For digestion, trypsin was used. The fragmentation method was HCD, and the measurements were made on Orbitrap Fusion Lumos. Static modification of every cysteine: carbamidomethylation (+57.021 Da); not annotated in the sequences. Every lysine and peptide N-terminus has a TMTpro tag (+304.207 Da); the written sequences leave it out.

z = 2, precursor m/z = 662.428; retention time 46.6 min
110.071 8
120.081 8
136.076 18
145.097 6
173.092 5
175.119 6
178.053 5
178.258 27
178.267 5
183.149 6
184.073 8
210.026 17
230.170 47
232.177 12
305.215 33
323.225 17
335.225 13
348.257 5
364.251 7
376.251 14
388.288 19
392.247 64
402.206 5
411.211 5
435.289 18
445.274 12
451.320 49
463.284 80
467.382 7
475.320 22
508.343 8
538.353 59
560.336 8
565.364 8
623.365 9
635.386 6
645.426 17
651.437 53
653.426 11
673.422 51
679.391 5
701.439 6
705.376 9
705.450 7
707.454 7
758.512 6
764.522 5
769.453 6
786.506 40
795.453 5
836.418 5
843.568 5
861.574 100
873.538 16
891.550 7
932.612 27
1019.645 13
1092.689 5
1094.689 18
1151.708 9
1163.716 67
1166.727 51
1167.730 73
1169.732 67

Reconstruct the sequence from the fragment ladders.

The neutral mass is 1322.841 Da for the 2+ precursor at m/z 662.428.

The y-ion series, read from the C-terminus, with a start of 19.018 (water plus a proton):
y1 451.320: +432.302 = K(+304.21)
y2 538.353: +87.033 = S
y3 651.437: +113.084 = L/I
y4 764.522: +113.085 = L/I
y5 861.574: +97.052 = P
y6 932.612: +71.038 = A
Going from the last y ion to the whole peptide (MH+): 391.24 = S with the terminal +304.21

Starting from a proton (1.007), the b series reads from the N-terminus:
b1 392.247: +391.240 = S with the terminal +304.21
b2 463.284: +71.037 = A
b3 560.336: +97.052 = P
b4 673.422: +113.086 = L/I
b5 786.506: +113.084 = L/I
b6 873.538: +87.032 = S
Last b ion to MH+ minus water: 432.30 = K(+304.21)

We match the spectrum to SAPILSK, calculated mass 1322.842 Da. Telling L from I takes more than these masses.

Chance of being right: 0.98
Fragment ions:
ion	m/z
whole tag	305.215
a1	364.251
b1	392.247
a2	435.289
b2-H2O	445.274
y1	451.320
b2	463.284
y2	538.353
b3	560.336
a4	645.426
y3	651.437
prec-H2O++	653.426
b4	673.422
a5	758.512
y4	764.522
b5	786.506
y5-H2O	843.568
y5	861.574
b6	873.538
y6	932.612